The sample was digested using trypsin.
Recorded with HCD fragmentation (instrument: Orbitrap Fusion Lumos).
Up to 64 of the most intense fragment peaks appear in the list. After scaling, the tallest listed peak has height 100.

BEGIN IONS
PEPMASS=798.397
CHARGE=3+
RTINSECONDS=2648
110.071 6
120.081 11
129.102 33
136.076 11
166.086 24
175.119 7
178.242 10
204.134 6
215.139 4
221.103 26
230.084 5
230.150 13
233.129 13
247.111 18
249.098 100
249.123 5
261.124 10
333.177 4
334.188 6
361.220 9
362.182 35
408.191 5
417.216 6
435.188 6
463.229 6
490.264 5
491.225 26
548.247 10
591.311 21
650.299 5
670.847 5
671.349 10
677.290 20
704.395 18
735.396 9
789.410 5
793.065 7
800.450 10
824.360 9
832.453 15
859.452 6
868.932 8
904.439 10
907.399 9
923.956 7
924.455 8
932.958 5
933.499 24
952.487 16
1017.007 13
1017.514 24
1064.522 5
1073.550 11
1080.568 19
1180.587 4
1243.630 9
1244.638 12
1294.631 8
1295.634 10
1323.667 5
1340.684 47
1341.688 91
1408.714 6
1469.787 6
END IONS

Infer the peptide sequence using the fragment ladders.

The neutral mass of the precursor (m/z 798.397, 3+) is 2392.169 Da.

y ladder, read from the C-terminal end, beginning with water plus a proton (19.018):
y1 175.119: +156.101 = R
y3 361.220: +186.101 = possibly S + V
y4 490.264: +129.044 = E
y5 591.311: +101.047 = T
y6 704.395: +113.084 = L/I
y7 832.453: +128.058 = Q
y8 933.499: +101.046 = T
y9 1080.568: +147.069 = F
y10 1243.630: +163.062 = Y
y11 1340.684: +97.054 = P
Last y -> MH+ (whole peptide): 1052.49 = an unresolved gap

We read the b series from the N-terminus, starting from a proton (1.007):
b2 249.098: +248.091 = possibly M(+15.99) + T
b3 362.182: +113.084 = L/I
b4 491.225: +129.043 = E
b5 548.247: +57.022 = G
b6 677.290: +129.043 = E
b7 824.360: +147.070 = F

Joining the ladders at b 824.360 and y 1340.684: 229.14 = possibly K + T

Combined: [gap 248.091]LEGEF[gap 229.14]PYFTQLTE[gap 186.101]R. These steps give only the mass of each gap. Mass does not tell L from I, so L stands for either.

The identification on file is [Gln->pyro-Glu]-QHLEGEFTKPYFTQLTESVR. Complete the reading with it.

[Gln->pyro-Glu]-QH weighs 248.091, for the gap of 248.091.
TK weighs 229.143, for the gap of 229.14.
SV weighs 186.100, for the gap of 186.101.
Calculated mass 2392.170 Da; observed 2392.169 Da.

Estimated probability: 0.99
What each peak is: b2 at 249.098, y11 at 1340.684, b3 at 362.182, a2 at 221.103, b4 at 491.225, y8 at 933.499, y5 at 591.311, b6 at 677.290, y9 at 1080.568, y6 at 704.395, y7 at 832.453, int. TK at 230.150, int. PY-28 at 233.129, y10 iso1 at 1244.638, immonium F at 120.081, immonium Y at 136.076, int. PY at 261.124, b5 at 548.247, b8-18 at 907.399, b7 at 824.360, y3 at 361.220, y10 at 1243.630, y1 at 175.119, int. GEFT at 435.188, a3 at 334.188, immonium H at 110.071, a4 at 463.229, y11-17 at 1323.667, int. FT at 249.123, y4 at 490.264, int. PYF at 408.191, y11^2+ at 670.847, int. LT at 215.139